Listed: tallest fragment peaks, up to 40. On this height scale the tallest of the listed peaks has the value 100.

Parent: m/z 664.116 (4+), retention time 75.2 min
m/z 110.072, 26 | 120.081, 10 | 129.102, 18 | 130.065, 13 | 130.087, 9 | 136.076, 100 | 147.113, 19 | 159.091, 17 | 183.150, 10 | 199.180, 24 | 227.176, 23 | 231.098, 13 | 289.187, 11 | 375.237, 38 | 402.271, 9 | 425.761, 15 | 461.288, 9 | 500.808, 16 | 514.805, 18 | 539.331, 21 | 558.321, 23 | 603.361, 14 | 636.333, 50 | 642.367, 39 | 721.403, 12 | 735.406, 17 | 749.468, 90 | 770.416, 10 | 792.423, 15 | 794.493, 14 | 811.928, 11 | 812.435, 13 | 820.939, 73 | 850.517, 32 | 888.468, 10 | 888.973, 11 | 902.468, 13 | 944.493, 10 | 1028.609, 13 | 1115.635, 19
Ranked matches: {"LLLPRGGSPHSPAWNGYTPLHIAAK": "almost certain, 99%"}
PTMs: none; Theoretical neutral mass: 2652.4289 Da; Matched intensity: 82%; Backbone bonds with an ion: 14 of 24; Protein match: Ankyrin-1 (Ank1, Q02357); Position in protein: 583-607; Species: Mus musculus; Precursor neutral mass: 2652.435 Da; Order not shown by the fragments: L3-S8, P9-H10, P12-A13, P19-L20
Matched peaks:
110.072: Imm-H
129.102: y1-H2O
130.087: y1-NH3
136.076: Imm-Y
147.113: y1
159.091: Imm-W
199.180: a2
227.176: b2
289.187: y3
375.237: y7(2+)
402.271: y4
425.761: y8(2+)
461.288: int PLHI
514.805: b10(2+)
539.331: y5
558.321: b11(2+)
603.361: int PLHIAA
642.367: b13(2+)
735.406: b14(2+)
749.468: y7
792.423: b15(2+)
794.493: b8
811.928: b16-H2O(2+)
812.435: b16-H2O(2+) isotope
820.939: b16(2+)
850.517: y8
902.468: b17(2+)
1028.609: b10
1115.635: b11

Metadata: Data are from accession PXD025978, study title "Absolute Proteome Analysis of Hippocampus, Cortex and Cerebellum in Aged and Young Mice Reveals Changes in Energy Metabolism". Origin (species): Mus musculus. Sample details: strain: C57BL/10J; extract: SDS lysate, MED FASP LysC and trypsin digest. Digestion: trypsin. Acquisition details: instrument Q Exactive HF, fragmentation HCD.